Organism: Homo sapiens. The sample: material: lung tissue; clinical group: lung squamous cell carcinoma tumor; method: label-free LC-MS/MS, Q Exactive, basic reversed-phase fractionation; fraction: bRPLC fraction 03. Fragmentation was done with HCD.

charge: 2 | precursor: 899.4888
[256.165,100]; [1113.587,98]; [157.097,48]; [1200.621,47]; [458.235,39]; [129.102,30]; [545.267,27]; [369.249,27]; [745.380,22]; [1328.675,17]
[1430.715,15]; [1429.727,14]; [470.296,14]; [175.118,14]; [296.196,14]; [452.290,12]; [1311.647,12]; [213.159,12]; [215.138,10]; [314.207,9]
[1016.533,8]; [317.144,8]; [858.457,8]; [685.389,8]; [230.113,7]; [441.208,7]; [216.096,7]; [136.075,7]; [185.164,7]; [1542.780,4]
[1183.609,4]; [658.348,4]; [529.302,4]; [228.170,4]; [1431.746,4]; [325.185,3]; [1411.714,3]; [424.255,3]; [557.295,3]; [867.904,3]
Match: [+43.0058]-IVLTQSPGTLSLSPGER [99%]
Mods: carbamylation on the N-terminus; Theoretical neutral mass: 1796.9632 Da; Precursor error: -0.1 ppm; Backbone bonds with an ion: 13 of 16; Protein: Immunoglobulin kappa variable 3-20 (IGKV3-20, P01619); Residues: 22-38; Taxon: Homo sapiens; Neutral mass: 1796.963 Da; Order not fixed by the main ion series: G8-T9, P14-E16
Ions assigned: y1 at 175.118; y4 at 458.235; y5 at 545.267; y6 at 658.348; y7 at 745.380; y8 at 858.457; y10 at 1016.533; y11 at 1113.587; y11^2 at 557.295; y12 at 1200.621; y13 at 1328.675; y14 at 1429.727; b1 at 157.097; b2 at 256.165; b3 at 369.249; b4 at 470.296; b6 at 685.389; y4-NH3 at 441.208; y13-NH3 at 1311.647; y14-H2O at 1411.714; b4-H2O at 452.290; a1 at 129.102; a2 at 228.170; int(VL-CO) at 185.164; int(VL) at 213.159; int(LT) at 215.138; int(QS) at 216.096; int(TQ) at 230.113; int(VLT-H2O) at 296.196; int(VLT) at 314.207; int(TQS) at 317.144